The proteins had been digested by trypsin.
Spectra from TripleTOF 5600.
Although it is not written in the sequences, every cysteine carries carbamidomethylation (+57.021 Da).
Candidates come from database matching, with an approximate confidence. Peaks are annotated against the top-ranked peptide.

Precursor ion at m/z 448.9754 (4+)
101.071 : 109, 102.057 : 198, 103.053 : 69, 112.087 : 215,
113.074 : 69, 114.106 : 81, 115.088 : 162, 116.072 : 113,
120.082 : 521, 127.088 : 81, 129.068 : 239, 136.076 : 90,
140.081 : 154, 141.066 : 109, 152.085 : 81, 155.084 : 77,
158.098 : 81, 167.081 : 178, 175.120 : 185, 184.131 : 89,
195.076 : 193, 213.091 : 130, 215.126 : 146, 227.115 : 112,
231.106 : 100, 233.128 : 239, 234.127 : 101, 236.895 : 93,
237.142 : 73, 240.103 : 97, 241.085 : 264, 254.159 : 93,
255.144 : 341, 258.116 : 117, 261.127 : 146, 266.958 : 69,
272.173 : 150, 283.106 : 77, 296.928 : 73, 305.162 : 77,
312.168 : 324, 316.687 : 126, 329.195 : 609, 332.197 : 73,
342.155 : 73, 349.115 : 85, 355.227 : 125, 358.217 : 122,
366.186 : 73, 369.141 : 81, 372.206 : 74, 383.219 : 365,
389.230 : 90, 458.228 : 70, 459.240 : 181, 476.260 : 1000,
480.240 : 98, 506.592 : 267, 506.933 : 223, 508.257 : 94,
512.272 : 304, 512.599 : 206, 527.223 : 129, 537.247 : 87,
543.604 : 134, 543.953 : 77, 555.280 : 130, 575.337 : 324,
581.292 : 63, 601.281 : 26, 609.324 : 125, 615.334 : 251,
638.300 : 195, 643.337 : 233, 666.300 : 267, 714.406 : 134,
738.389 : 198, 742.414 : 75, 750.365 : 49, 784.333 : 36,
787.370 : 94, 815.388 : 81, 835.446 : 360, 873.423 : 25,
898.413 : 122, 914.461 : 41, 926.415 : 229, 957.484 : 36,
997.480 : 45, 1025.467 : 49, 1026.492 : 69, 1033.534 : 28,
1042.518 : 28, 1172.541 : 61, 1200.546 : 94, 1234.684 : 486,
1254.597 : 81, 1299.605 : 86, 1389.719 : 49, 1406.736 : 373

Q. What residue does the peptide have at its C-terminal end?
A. Arginine (R).

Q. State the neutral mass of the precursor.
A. It comes to 1791.872 Da, via (m/z − 1.00728) × 4.

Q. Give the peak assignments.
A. 476.260 y4 | 329.195 y3 | 120.082 imm(F) | 1234.684 y10 | 1406.736 y12 | 383.219 y9^3+ | 835.446 y7 | 255.144 y2-NH3 | 312.168 y3-NH3 | 575.337 y5 | 512.272 y13^3+ | 241.085 b2-H2O | 233.128 int PY-CO | 112.087 imm(R-NH3) | 102.057 a1 | 738.389 y6 | 175.120 y1 | 459.240 y4-NH3 | 272.173 y2 | 261.127 int PY | 555.280 y14^3+ | 609.324 y10-NH3^2+ | 101.071 imm(Q) | 1200.546 b10-H2O | 136.076 imm(Y) | 1299.605 b11-H2O | 369.141 b3-H2O | 1389.719 y12-NH3 | 784.333 b7-H2O

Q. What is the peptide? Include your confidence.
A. EEQGDSRRPYVFGPR
Confidence: 99%

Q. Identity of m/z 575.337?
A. m/z 575.337 is labelled y5, which refers to the last 5 residues (VFGPR), charge 1+.

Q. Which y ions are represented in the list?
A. y1, y2, y3, y4, y5, y6, y7, y9, y10, y12, y13 and y14.

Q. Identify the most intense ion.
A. m/z 476.260 is assigned as y4, that is, the last 4 residues (FGPR), charge 1+.

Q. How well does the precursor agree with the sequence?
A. Compared with the calculated m/z (448.9736), the error amounts to +4.0 ppm.